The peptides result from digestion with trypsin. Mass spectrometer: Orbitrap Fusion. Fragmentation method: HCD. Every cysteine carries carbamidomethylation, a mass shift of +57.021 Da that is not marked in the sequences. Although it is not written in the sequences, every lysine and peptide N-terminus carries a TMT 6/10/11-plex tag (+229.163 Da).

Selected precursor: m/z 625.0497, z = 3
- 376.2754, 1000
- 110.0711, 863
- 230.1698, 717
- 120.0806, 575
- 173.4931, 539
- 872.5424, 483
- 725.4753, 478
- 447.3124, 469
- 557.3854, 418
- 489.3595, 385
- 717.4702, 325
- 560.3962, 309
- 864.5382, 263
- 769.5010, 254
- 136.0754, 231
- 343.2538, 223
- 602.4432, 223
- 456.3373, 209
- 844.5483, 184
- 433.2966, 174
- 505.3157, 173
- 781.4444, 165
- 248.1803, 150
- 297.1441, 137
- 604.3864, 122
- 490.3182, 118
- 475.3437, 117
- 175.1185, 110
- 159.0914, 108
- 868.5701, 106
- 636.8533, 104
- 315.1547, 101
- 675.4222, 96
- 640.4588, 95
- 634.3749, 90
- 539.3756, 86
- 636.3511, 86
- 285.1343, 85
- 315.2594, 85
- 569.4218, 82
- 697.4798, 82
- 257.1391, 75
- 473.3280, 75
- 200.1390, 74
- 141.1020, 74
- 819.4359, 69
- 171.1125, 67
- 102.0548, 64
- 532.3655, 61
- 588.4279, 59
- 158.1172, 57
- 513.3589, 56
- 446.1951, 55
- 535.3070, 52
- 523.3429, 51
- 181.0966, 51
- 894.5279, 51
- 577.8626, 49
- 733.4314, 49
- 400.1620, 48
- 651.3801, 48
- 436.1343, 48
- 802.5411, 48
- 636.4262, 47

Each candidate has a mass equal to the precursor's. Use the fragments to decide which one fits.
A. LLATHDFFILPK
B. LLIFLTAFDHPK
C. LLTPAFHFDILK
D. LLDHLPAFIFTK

It's C: LLTPAFHFDILK. In terms of matched b and y ions, the counts are 4 for A, 5 for B, 11 for C and 3 for D.

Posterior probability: 99%
Marked peaks: [(110.0711, "imm(H)"), (120.0806, "imm(F)"), (230.1698, "tag ion"), (257.1391, "int. FH-CO"), (285.1343, "int. FH"), (315.2594, "a1"), (343.2538, "b1"), (376.2754, "y1"), (400.1620, "int. HFD"), (456.3373, "b2"), (489.3595, "y2"), (539.3756, "b3-H2O"), (557.3854, "b3"), (602.4432, "y3"), (636.3511, "b9^2"), (636.4262, "b4-H2O"), (636.8533, "b9^2 M+1"), (697.4798, "a5"), (717.4702, "y4"), (725.4753, "b5"), (844.5483, "a6"), (864.5382, "y5"), (872.5424, "b6")]